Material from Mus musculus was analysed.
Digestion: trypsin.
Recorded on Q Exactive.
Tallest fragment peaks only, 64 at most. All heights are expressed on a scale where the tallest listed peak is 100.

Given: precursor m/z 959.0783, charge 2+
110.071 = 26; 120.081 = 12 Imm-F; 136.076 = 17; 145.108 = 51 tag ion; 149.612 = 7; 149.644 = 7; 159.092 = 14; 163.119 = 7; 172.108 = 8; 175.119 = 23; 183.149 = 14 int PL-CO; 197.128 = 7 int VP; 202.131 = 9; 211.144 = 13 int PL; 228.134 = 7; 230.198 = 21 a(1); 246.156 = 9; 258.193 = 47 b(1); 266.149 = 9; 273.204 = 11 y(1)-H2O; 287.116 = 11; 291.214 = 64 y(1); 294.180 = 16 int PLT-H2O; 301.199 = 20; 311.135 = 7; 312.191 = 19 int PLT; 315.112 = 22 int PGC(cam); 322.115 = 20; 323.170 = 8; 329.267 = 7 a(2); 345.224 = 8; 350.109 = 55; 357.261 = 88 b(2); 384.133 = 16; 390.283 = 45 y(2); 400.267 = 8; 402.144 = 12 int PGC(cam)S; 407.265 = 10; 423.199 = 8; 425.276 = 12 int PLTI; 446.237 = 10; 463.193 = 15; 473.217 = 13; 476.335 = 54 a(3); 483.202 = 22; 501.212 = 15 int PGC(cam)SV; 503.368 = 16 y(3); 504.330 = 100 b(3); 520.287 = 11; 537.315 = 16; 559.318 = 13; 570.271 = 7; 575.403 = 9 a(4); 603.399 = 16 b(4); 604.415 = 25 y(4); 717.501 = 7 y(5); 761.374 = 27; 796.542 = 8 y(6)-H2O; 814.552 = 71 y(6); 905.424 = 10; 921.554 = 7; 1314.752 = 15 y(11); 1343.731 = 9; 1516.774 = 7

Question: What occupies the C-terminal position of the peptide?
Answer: Lysine (K)

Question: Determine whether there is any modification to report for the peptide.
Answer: Yes, it bears an iTRAQ 4-plex tag on the N-terminus, carbamidomethylation on C7 and an iTRAQ 4-plex tag on K15.

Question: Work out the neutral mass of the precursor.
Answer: 1916.142 Da [(m/z − 1.00728) × 2].

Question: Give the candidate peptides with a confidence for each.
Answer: (itraq4)-IVFVPGC(cam)SVPLTIVK(itraq4)
Confidence in the match: firm

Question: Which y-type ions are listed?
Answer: y1, y2, y3, y4, y5, y6 and y11.

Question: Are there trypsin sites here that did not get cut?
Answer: Missed sites: 0.